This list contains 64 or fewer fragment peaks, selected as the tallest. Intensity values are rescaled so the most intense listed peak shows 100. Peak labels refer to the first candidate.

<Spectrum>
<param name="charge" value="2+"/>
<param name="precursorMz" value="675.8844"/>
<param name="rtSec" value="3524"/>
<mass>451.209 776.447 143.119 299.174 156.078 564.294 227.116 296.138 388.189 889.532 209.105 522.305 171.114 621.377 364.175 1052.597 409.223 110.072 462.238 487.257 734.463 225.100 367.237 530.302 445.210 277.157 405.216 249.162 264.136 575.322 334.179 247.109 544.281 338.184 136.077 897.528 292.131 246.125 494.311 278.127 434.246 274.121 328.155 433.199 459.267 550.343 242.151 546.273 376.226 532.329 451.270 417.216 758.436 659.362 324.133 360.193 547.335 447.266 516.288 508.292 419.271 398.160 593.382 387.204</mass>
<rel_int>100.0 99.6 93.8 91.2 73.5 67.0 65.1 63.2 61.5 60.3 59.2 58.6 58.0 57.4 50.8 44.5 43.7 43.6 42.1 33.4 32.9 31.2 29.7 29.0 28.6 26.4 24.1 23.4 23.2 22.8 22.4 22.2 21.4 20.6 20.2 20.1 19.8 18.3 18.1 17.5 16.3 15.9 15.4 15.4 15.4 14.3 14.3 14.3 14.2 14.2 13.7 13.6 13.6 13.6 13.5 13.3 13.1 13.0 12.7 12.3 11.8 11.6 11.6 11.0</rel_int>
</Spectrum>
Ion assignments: 156.078 y1 +H, 227.116 y2 +A, 364.175 y3 +H, 451.209 y4 +S, 564.294 y5 +L, 776.447 y7 +VL, 889.532 y8 +L, 1052.597 y9 +Y, 171.114 b2 +GL, 299.174 b3 +Q, 462.238 b4 +Y, 575.322 b5 +L, 209.105 y2-H2O, 433.199 y4-H2O, 659.362 y6-H2O, 758.436 y7-H2O, 445.210 b4-NH3, 143.119 a2, 434.246 a4, 225.100 int(SH), 242.151 int(LQ), 249.162 int(YL-CO), 264.136 int(QY-CO), 277.157 int(YL), 278.127 int(SHA-H2O), 292.131 int(QY), 296.138 int(SHA), 338.184 int(LSH), 376.226 int(YLV), 405.216 int(LQY), 409.223 int(LSHA), 451.270 int(LLSH), 110.072 imm. H, 136.077 imm. Y
Candidate sequences:
  GLQYLVLLSHAH: confident
Modifications: none
Chemical formula: C63H99N17O16
Calculated monoisotopic mass: 1349.7456 Da
Share of listed intensity explained: 68%
Taxon: Homo sapiens

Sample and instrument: The analysed material came from Homo sapiens. The data were collected using HCD fragmentation.